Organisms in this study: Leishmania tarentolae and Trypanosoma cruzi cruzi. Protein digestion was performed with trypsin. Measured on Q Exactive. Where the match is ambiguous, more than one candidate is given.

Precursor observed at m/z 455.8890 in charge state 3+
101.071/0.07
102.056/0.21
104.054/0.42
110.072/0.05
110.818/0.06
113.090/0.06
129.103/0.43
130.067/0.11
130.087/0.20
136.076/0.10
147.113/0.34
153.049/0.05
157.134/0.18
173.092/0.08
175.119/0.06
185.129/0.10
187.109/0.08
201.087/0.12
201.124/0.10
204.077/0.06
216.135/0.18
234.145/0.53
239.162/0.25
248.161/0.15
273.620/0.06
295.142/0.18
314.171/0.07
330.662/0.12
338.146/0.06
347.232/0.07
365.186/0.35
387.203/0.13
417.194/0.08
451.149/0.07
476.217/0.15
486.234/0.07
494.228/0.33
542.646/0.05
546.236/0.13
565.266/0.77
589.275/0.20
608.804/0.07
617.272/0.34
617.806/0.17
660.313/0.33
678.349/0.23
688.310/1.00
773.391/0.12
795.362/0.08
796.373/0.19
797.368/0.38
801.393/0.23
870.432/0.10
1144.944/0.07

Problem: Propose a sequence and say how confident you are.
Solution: MEREAALAEMSK [firm]

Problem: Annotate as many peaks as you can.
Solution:
  147.113 y1
  234.145 y2
  365.186 y3
  494.228 y4
  565.266 y5
  678.349 y6
  617.806 y11(2+)
  417.194 b3
  546.236 b4
  273.620 b4(2+)
  617.272 b5
  688.310 b6
  801.393 b7
  129.103 y1-H2O
  130.087 y1-NH3
  216.135 y2-H2O
  476.217 y4-H2O
  608.804 y11-H2O(2+)
  589.275 a5
  660.313 a6
  157.134 internal AL-CO
  173.092 internal EA-CO
  185.129 internal AL
  201.087 internal EA
  314.171 internal LAE
  486.234 internal EREA
  102.056 E immonium
  104.054 M immonium

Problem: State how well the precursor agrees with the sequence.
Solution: Taking 455.8882 as the calculated m/z, the error equals +1.7 ppm.